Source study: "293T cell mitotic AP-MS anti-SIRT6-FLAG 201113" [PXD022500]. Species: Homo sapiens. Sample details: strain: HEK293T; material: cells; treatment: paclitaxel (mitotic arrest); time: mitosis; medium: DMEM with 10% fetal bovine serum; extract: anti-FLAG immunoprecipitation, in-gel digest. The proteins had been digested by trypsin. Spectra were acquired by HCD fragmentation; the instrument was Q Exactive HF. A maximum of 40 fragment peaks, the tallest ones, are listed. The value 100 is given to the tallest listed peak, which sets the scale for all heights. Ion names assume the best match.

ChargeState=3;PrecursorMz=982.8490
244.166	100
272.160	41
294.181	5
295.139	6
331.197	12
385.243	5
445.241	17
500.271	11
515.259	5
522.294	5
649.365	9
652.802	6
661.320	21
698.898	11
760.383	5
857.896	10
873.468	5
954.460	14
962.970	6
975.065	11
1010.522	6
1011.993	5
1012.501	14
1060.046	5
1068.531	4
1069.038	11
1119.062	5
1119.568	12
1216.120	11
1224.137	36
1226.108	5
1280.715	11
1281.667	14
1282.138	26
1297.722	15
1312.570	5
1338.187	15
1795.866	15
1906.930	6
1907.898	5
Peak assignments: 244.166: a2 | 272.160: b2 | 331.197: y3 | 385.243: b3 | 445.241: y4 | 500.271: b4 | 661.320: y6 | 760.383: y7 | 873.468: y8 | 1010.522: y9 | 1011.993: y18(2+) | 1068.531: y19(2+) | 1069.038: y19(2+)+i | 1119.062: y20(2+) | 1119.568: y20(2+)+i | 1224.137: y22(2+) | 1338.187: y24(2+) | 1795.866: y16
Proposed peptides:
#1 (cam)-TILDPLTLVQGNQNEDKHLVTDNPSK [tentative]